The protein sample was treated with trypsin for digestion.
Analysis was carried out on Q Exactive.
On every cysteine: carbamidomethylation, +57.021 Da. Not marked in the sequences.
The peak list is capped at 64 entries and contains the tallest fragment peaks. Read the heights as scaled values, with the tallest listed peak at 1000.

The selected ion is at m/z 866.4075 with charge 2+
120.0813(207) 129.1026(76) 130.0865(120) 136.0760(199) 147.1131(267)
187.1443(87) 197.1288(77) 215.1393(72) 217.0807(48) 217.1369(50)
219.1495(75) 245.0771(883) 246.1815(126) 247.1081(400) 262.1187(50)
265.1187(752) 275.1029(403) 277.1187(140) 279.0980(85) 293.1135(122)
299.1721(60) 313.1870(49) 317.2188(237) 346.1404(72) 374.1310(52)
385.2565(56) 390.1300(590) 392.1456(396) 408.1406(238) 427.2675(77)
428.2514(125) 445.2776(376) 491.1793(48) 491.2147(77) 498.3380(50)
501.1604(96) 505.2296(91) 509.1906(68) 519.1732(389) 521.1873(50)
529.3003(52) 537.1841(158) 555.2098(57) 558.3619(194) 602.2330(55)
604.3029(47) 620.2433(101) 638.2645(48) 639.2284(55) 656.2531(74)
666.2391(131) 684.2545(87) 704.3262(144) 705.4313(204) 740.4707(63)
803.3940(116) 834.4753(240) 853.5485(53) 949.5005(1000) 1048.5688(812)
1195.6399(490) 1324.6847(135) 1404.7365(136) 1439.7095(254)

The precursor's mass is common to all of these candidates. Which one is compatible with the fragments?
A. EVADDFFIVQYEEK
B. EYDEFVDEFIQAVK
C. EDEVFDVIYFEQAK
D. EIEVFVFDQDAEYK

B

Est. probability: 99%
Matched peaks:
949.5005 → y8
245.0771 → internal-DE
1048.5688 → y9
265.1187 → a2
390.1300 → b3-H2O
1195.6399 → y10
275.1029 → b2-H2O
392.1456 → internal-DEF
519.1732 → b4-H2O
445.2776 → y4
147.1131 → y1
1439.7095 → y12
834.4753 → y7
408.1406 → b3
317.2188 → y3
120.0813 → imm(F)
705.4313 → y6
136.0760 → imm(Y)
558.3619 → y5
537.1841 → b4
277.1187 → internal-EF
1324.6847 → y11
666.2391 → b5-H2O
246.1815 → y2
428.2514 → y4-NH3
293.1135 → b2
130.0865 → y1-NH3
505.2296 → internal-DEFI
684.2545 → b5
279.0980 → internal-YD
427.2675 → y4-H2O
491.2147 → internal-DEFV
129.1026 → y1-H2O
656.2531 → a5
509.1906 → a4
299.1721 → internal-QAV
555.2098 → internal-YDEF
374.1310 → internal-DEF-H2O
313.1870 → internal-IQA
217.0807 → internal-DE-CO